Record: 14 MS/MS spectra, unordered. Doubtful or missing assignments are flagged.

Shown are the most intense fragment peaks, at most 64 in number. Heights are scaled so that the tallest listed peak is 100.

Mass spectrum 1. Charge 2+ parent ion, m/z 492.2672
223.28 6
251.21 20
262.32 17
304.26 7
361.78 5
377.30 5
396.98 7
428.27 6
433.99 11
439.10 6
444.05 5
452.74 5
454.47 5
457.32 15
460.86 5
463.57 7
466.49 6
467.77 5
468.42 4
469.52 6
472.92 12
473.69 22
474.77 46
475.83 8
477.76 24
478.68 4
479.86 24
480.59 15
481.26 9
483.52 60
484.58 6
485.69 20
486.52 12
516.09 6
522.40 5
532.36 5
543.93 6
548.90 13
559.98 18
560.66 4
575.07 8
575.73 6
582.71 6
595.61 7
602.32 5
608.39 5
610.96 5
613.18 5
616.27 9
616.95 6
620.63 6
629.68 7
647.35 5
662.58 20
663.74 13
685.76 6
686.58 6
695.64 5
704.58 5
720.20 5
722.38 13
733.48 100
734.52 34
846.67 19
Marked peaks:
mz,ion
262.32,y2 +SR
662.58,y6
733.48,y7 +A
846.67,y8 +L
251.21,b2 +HL
522.40,b5 +ASL
722.38,b7 +AE
304.26,b3-H2O
704.58,b7-H2O
223.28,a2
483.52,precursor-H2O^2
734.52,y7+i
Best candidate: HLASLAESR
Match probability: 0.85
Also possible: other, probability 0.15
Measured neutral mass: 982.520 Da
Order taken from the database: S4-L5, A6-E7, S8-R9

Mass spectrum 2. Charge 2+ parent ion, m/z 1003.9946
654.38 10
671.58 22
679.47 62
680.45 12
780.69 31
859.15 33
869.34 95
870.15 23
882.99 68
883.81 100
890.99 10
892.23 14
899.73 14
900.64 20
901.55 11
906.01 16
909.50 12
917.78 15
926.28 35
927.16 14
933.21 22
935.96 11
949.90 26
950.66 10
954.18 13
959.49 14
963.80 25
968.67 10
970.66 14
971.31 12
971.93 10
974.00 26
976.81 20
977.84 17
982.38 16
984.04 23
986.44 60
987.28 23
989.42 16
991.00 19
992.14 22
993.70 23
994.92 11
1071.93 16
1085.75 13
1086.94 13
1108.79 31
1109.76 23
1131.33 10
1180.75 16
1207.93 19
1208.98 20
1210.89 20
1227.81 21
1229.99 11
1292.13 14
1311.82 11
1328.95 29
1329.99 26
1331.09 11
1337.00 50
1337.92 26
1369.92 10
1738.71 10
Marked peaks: nothing assigned
Best candidate: unassigned
Measured neutral mass: 2005.975 Da

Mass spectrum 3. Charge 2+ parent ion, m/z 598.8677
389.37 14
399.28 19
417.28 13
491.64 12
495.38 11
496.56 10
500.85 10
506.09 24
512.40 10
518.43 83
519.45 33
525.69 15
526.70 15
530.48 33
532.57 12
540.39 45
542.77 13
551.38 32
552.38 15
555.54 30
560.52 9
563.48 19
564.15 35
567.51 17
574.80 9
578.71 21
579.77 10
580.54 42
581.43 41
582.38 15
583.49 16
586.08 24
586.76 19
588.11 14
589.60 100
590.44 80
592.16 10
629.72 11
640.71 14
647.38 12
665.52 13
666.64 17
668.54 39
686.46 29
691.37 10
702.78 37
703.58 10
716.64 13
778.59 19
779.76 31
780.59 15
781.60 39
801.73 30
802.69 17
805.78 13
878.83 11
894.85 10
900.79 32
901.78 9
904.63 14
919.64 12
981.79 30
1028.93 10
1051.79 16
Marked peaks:
mz,ion
389.37,y3 +LEK
702.78,y6 +SLI
801.73,y7 +V
900.79,y8 +V
1028.93,y9 +Q
495.38,b5
904.63,b9-NH3
703.58,y6+i
802.69,y7+i
901.78,y8+i
Best candidate: APQVVSLILEK
Match probability: 0.55
Also possible: other, probability 0.45
Measured neutral mass: 1195.721 Da

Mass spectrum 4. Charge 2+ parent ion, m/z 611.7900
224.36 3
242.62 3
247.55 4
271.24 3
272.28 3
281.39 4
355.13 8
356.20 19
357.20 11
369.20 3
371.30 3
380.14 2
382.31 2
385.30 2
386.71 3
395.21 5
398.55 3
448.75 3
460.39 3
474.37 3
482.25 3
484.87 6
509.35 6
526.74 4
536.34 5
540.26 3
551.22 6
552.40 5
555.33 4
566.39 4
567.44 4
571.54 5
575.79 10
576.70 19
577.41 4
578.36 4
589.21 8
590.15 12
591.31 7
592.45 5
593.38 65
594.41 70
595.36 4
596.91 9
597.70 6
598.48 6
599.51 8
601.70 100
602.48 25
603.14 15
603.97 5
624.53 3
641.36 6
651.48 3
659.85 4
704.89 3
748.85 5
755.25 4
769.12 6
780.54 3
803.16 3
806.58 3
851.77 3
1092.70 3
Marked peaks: nothing assigned
Best candidate: LLC(cam)SDC(cam)WLR
Match probability: 0.40
Also possible: other, probability 0.60
Measured neutral mass: 1221.565 Da

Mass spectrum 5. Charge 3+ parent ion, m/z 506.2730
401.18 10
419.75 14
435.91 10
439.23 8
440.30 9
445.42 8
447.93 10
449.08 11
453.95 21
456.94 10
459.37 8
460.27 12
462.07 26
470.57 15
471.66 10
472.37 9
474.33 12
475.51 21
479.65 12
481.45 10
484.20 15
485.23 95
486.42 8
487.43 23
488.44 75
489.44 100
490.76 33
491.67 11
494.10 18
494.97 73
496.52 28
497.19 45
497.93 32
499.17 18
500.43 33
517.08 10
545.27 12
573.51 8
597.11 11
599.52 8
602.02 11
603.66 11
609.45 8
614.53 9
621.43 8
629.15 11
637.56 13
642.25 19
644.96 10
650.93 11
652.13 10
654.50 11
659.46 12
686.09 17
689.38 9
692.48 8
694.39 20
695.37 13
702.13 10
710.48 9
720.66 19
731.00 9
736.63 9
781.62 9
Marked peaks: nothing assigned
Best candidate: no confident match
Measured neutral mass: 1515.797 Da

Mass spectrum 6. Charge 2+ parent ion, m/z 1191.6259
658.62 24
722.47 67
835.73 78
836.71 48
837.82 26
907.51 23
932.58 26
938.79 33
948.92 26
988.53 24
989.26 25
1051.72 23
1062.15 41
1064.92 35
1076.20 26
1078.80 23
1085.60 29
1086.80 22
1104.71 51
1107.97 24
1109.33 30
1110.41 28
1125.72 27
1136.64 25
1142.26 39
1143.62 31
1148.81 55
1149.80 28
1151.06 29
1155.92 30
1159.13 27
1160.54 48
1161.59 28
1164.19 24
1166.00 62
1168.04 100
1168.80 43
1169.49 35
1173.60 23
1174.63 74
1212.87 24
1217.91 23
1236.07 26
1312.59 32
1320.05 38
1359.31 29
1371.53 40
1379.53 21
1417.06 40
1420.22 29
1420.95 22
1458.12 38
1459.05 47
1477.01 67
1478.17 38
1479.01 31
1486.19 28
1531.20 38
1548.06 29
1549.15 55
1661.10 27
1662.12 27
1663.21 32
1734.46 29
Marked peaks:
mz,ion
722.47,y6
948.92,y8 +II
1148.81,y10 +AE
1420.22,y13 +TGI
1477.01,y14 +G
1064.92,b11
1661.10,b17
835.73,y7 or b8
1548.06,y15 or b16
1149.80,y10+i
1478.17,y14+i
1662.12,b17+i
Best candidate: FLFLGAGEAGTGIAEIIAM(ox)EISR
Match probability: 0.90
Also possible: n/a
Measured neutral mass: 2381.237 Da
Order taken from the database: F1-A9, G12-I13, A14-E15, A18-R23

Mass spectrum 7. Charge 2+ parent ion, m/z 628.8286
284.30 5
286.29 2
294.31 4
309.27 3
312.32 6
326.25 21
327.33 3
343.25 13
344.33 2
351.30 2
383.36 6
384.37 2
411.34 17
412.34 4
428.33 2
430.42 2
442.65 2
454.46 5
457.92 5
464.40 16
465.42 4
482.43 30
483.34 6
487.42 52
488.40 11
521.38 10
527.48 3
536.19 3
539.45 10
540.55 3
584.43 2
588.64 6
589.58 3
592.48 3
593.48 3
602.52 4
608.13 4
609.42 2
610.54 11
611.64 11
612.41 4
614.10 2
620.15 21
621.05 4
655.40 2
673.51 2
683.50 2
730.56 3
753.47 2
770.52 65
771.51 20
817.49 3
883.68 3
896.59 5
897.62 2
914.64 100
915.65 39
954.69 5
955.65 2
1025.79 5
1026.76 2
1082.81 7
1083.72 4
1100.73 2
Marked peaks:
mz,ion
487.42,y5
602.52,y6 +D
730.56,y8 +GA
817.49,y9 +S
914.64,y10 +P
457.92,y10^2
343.25,b2 +WR
527.48,b4 +PS
770.52,b7 +GAD
883.68,b8 +L
954.69,b9 +A
1025.79,b10 +A
1082.81,b11 +G
896.59,y10-H2O
326.25,b2-NH3
620.15,precursor-H2O^2
488.40,y5+i
771.51,b7+i
915.65,y10+i
955.65,b9+i
1026.76,b10+i
1083.72,b11+i
Best candidate: WRPSGADLAAGR
Match probability: 0.99
Also possible: n/a
Measured neutral mass: 1255.643 Da
Order taken from the database: W1-R2, G5-A6

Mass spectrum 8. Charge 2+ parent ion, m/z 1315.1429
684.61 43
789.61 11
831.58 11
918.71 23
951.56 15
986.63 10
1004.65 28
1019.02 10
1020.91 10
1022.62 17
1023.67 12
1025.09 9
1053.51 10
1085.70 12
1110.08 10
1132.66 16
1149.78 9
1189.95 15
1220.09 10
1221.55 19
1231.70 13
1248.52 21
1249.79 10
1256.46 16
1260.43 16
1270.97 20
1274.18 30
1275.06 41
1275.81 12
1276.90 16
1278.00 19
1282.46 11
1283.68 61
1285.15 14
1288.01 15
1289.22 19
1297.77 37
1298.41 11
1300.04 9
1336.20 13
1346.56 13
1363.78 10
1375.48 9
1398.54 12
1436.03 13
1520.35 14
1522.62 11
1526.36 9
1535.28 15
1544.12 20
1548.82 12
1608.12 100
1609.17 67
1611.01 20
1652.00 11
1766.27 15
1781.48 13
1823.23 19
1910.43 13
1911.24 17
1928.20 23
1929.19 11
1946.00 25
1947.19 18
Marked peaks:
mz,ion
684.61,y6
831.58,y7 +M(ox)
918.71,y8 +S
1132.66,y10 +LT
1220.09,y11 +S
1276.90,y12 +G
1363.78,y13 +S
1608.12,y15 +PF
1766.27,y17 +GT
1823.23,y18 +G
1022.62,b11
1611.01,b17
1946.00,b20 +TSM(ox)
789.61,b8-H2O
1004.65,b11-H2O
1928.20,b20-H2O
1023.67,b11+i
1609.17,y15+i
1929.19,b20-H2O+i
1947.19,b20+i
Best candidate: SPLYGTTSGGTPFSGSLTSM(ox)PLEGLR
Match probability: 0.90
Also possible: n/a
Measured neutral mass: 2628.271 Da
Order taken from the database: S1-S8, G10-T11, P12-F13, P21-R26

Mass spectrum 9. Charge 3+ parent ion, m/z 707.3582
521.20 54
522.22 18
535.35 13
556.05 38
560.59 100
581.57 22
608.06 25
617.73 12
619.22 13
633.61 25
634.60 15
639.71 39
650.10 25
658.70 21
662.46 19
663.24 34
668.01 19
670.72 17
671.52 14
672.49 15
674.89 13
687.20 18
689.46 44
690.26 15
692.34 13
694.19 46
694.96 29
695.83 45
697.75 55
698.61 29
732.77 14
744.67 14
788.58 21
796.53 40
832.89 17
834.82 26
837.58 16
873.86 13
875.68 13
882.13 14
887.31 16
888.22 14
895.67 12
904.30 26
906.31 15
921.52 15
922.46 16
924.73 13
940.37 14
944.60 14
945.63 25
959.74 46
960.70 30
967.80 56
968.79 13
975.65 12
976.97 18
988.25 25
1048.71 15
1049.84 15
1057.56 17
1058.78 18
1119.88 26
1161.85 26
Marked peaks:
mz,ion
633.61,y6
796.53,y7 +Y
959.74,y8 +Y
788.58,y13^2
875.68,y15^2 +SS
967.80,y17^2 +PS
1048.71,b10
1161.85,b11 +L
581.57,b11^2
663.24,b12^2 +Y
744.67,b13^2 +Y
895.67,b16^2 +TNS
658.70,y11^2 or b7
960.70,y8+i
Best candidate: VSPSSSLFNELYYTNSAIK
Match probability: 0.90
Also possible: n/a
Measured neutral mass: 2119.053 Da
Order taken from the database: V1-S2, P3-S4, L7-E10, T14-S16, A17-K19

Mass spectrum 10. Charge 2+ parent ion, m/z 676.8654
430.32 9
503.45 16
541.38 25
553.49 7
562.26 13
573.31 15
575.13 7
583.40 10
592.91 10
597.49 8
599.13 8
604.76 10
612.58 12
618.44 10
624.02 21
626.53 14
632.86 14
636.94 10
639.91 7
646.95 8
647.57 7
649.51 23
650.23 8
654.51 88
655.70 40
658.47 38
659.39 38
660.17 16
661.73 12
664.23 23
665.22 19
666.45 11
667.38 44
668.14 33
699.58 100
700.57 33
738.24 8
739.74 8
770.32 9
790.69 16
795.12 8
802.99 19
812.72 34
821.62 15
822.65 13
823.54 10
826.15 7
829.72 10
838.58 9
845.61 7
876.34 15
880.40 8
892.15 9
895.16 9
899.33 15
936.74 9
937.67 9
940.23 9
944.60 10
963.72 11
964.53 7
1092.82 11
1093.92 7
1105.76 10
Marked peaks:
mz,ion
503.45,y4
699.58,y6 +PV
812.72,y7 +I
541.38,b5
654.51,b6 +I
963.72,b9 +PVL
1092.82,b10 +E
667.38,precursor-H2O^2
655.70,b6+i
700.57,y6+i
964.53,b9+i
1093.92,b10+i
Best candidate: (pyro)-QPFGQIPVLENK
Match probability: 0.90
Also possible: n/a
Measured neutral mass: 1351.716 Da
Order taken from the database: Q1-Q5, P7-V8, N11-K12

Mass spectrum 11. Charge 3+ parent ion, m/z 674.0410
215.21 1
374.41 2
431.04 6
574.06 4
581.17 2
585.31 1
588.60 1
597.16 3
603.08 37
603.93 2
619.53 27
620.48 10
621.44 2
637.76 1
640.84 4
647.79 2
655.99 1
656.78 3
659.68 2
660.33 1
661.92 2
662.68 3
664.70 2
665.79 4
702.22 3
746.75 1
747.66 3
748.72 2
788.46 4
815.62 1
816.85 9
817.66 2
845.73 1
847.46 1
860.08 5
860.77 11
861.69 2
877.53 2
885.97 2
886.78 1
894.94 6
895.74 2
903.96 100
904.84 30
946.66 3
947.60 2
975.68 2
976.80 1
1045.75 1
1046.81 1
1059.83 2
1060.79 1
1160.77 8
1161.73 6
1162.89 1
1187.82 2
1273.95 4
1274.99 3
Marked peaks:
mz,ion
619.53,y5
747.66,y6 +K
860.77,y7 +L
431.04,y7^2
702.22,y12^2
816.85,y15^2 +GGD
860.08,y16^2 +S
574.06,y16^3
903.96,y17^2 +S
603.08,y17^3
640.84,y18^3 +I
946.66,b10
1045.75,b11 +V
1160.77,b12 +D
1273.95,b13 +L
620.48,y5+i
748.72,y6+i
861.69,y7+i
947.60,b10+i
1046.81,b11+i
1161.73,b12+i
Best candidate: TISSGGDKVTVDLKPFSIR
Match probability: 0.99
Also possible: n/a
Measured neutral mass: 2019.101 Da
Order taken from the database: G5-D7, K8-T10, P15-R19

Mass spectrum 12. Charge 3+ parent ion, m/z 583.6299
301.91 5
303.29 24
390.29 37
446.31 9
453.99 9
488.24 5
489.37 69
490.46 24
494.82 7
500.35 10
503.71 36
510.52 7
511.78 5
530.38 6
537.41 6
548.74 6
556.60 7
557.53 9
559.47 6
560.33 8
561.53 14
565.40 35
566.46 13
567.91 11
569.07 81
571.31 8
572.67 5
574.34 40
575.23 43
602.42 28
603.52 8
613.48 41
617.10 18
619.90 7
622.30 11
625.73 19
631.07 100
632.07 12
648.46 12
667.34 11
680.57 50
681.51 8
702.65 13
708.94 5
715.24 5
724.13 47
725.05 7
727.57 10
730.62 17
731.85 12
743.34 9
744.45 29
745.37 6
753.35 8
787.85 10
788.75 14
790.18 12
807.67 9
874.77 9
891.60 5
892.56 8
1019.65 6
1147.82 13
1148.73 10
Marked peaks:
mz,ion
303.29,y3 +GAR
390.29,y4 +S
489.37,y5 +V
602.42,y6 +I
301.91,y6^2
730.62,y7 +Q
503.71,y9^2 +FQ
569.07,y10^2 +M
625.73,y11^2 +L
500.35,b5
613.48,b6 +L
744.45,b7 +M
891.60,b8 +F
446.31,b8^2
1019.65,b9 +Q
510.52,b9^2
574.34,b10^2 +Q
631.07,b11^2 +I
680.57,b12^2 +V
724.13,b13^2 +S
787.85,b15^2 +GA
708.94,y13-H2O^2
565.40,b10-H2O^2
490.46,y5+i
603.52,y6+i
745.37,b7+i
Best candidate: AENNALMFQQIVSGAR
Match probability: 0.99
Also possible: n/a
Measured neutral mass: 1747.868 Da
Order taken from the database: A1-A5, G14-A15

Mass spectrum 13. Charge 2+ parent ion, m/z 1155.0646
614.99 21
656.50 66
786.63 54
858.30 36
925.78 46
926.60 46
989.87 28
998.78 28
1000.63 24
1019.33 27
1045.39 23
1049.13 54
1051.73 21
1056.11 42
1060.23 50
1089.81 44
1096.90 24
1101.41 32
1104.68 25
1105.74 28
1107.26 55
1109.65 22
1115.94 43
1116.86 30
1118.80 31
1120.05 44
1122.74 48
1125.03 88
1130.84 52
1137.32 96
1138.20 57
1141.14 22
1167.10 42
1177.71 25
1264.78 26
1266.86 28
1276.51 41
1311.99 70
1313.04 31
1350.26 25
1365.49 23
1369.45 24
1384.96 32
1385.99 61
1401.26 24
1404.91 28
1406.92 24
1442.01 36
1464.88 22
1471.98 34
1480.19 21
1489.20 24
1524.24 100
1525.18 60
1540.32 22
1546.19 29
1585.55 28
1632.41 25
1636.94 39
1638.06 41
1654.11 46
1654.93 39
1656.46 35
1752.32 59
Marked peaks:
mz,ion
925.78,y9
1311.99,y13
1524.24,y15 +PD
1636.94,y16 +L
1752.32,y17 +D
786.63,b7
998.78,b9 +PD
1384.96,b13
1654.11,b16 +PAT
1464.88,b14-NH3
656.50,y6 or b6-NH3
1313.04,y13+i
1525.18,y15+i
1638.06,y16+i
1654.93,b16+i
Best candidate: DKENADLPDGSIEPATPPSEVK
Match probability: 0.90
Also possible: n/a
Measured neutral mass: 2308.115 Da
Order taken from the database: D1-A5, P8-D9, G10-E13, P14-T16, P17-K22

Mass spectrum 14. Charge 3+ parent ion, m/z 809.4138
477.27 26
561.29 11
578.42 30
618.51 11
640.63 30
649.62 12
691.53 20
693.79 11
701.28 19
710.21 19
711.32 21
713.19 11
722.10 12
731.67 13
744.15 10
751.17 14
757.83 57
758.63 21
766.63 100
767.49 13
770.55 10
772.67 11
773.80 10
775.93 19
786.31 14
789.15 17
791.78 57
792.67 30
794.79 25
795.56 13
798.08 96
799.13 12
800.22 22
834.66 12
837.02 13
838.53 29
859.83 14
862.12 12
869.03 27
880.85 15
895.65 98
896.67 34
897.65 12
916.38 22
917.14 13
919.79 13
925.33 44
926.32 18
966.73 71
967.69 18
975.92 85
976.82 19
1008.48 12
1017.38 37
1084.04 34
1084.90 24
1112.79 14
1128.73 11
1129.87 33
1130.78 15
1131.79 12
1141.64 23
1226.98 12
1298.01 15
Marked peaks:
mz,ion
477.27,y4
578.42,y5 +T
691.53,y6 +I
838.53,y7 +F
895.65,y8 +G
966.73,y9 +A
1129.87,y10 +Y
701.28,y13^2 +GTI
1298.01,b12
649.62,b12^2
766.63,b14^2 +YA
925.33,b17^2 +GFI
975.92,b18^2 +T
640.63,b12-H2O^2
757.83,b14-H2O^2
859.83,b16-H2O^2
916.38,b17-H2O^2
1017.38,b19-H2O^2
896.67,y8+i
967.69,y9+i
1130.78,y10+i
Best candidate: ASELFHVLEGTIYAGFITTDNK
Match probability: 0.90
Also possible: n/a
Measured neutral mass: 2425.220 Da
Order taken from the database: A1-E9, G10-I12, T19-K22

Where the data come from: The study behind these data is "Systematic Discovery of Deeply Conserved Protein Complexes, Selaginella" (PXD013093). Source organism: Selaginella moellendorffii. The proteins had been digested by trypsin. The peptides were measured on Orbitrap Fusion Lumos. Fragment masses are of low resolution, good to about 0.5 m/z.